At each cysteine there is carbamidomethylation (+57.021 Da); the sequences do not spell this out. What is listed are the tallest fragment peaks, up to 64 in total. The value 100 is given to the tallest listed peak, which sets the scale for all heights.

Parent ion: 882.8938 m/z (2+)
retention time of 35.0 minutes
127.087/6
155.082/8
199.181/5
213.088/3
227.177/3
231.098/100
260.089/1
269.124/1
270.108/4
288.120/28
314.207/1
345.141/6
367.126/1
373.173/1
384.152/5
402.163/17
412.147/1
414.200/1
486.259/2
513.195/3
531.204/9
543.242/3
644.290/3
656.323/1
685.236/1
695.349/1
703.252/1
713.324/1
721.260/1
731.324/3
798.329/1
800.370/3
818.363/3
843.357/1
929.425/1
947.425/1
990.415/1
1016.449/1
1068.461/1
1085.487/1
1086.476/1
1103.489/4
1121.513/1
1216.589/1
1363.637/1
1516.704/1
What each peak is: 231.098 is y2 +PD, 288.120 is y3 +G, 345.141 is y4 +G, 402.163 is y5 +G, 531.204 is y6 +E, 644.290 is y7 +I, 731.324 is y8 +S, 818.363 is y9 +S, 227.177 is b2 +LL, 314.207 is b3 +S, 486.259 is b5 +GD, 947.425 is b10, 1121.513 is b12 +SS, 1363.637 is b14 +IE, 213.088 is y2-H2O, 270.108 is y3-H2O, 384.152 is y5-H2O, 513.195 is y6-H2O, 713.324 is y8-H2O, 656.323 is b7-H2O, 800.370 is b9-H2O, 929.425 is b10-H2O, 1016.449 is b11-H2O, 1103.489 is b12-H2O, 1216.589 is b13-H2O, 1516.704 is b17-H2O, 199.181 is a2, 127.087 is int(GP-CO), 155.082 is int(GP), 260.089 is int(SGD), 269.124 is int(GGGP), 373.173 is int(LSGD)
Best hit: LLSGDSTGSESSIEGGGPD - 0.99
Theoretical neutral mass: 1763.7697 Da
Precursor mass error: +1.9 ppm
Intensity explained: 93%
Protein match: Protein FAM43A (FAM43A, Q8N2R8)
Location: 381-399
Order taken from the database: G4-D5, S6-E10, P18-D19

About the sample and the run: The sample was taken from Homo sapiens. Fragmentation | HCD.